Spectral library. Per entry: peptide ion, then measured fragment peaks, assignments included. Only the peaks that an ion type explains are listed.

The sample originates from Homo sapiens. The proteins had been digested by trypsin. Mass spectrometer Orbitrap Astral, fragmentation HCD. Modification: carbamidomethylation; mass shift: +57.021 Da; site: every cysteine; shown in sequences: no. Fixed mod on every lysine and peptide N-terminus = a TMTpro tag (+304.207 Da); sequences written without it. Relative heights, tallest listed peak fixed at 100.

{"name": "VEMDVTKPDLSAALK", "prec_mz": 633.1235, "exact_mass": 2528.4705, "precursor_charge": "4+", "peak_list": [[305.2124, 74, "tag ion"], [404.2822, 16, "b1"], [451.3187, 86, "y1"], [533.3248, 18, "b2"], [564.4045, 40, "y2"], [628.6184, 15, "prec-H2O(4+)"], [697.4070, 20, "b7-H2O(2+)"], [706.4067, 100, "b7(2+)"], [779.3929, 76, "b4"], [793.5098, 11, "y5"]]}
Match probability: 0.99